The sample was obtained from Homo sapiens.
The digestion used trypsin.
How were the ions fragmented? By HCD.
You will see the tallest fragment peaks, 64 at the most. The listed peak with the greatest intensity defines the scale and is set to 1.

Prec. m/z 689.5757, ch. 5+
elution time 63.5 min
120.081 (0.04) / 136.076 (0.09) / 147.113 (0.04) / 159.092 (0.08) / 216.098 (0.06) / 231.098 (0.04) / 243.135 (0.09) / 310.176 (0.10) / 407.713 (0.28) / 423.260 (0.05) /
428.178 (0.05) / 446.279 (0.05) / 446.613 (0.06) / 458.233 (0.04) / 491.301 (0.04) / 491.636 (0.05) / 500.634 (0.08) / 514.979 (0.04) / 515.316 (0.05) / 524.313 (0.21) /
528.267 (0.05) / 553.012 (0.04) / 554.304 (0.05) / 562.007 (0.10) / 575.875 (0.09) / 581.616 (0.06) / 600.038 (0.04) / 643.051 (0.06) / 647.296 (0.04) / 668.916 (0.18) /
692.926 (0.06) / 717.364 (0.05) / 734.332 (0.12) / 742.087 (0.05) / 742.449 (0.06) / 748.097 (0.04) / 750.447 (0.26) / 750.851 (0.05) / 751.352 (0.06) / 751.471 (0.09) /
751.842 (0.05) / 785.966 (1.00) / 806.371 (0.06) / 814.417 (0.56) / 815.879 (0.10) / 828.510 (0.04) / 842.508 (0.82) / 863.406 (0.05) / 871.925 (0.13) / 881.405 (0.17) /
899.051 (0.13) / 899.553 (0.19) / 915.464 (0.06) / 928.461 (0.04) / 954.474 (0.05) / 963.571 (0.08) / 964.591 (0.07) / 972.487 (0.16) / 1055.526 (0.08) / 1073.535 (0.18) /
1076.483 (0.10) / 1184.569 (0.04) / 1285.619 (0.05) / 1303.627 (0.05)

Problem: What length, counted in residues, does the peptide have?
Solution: Its length is 29 residues.

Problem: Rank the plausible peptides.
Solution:
* VRKVVKAQQLWYAIIESQTETGTPYMLYK [near certain, 99%]

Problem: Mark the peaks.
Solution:
imm Y 136.076
y1 147.113
imm W 159.092
internal-SQ 216.098
internal-TE 231.098
internal-IE 243.135
y2 310.176
y6++ 407.713
y3 423.260
b11+++ 446.279
b11+++ isotope 446.613
y7++ 458.233
b12+++ 500.634
b13+++ 524.313
y9-H2O++ 528.267
y4 554.304
b14+++ 562.007
b10++ 575.875
b11++ 668.916
y5 717.364
b19+++ 748.097
b12++ 750.447
y13-H2O++ 750.851
y13-NH3++ 751.352
b13++ 785.966
y6 814.417
b14++ 842.508
y15-H2O++ 871.925
b15++ 899.051
b15++ isotope 899.553
y7 915.464
y16-H2O++ 928.461
y8-H2O 954.474
b16++ 963.571
y8 972.487
y9-H2O 1055.526
y9 1073.535
y10-H2O 1184.569
y11-H2O 1285.619
y11 1303.627

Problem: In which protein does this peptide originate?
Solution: Ribonucleoside-diphosphate reductase large subunit (RRM1, P23921), residues 380 to 408.

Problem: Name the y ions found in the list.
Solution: y1, y2, y3, y4, y5, y6, y7, y8, y9 and y11.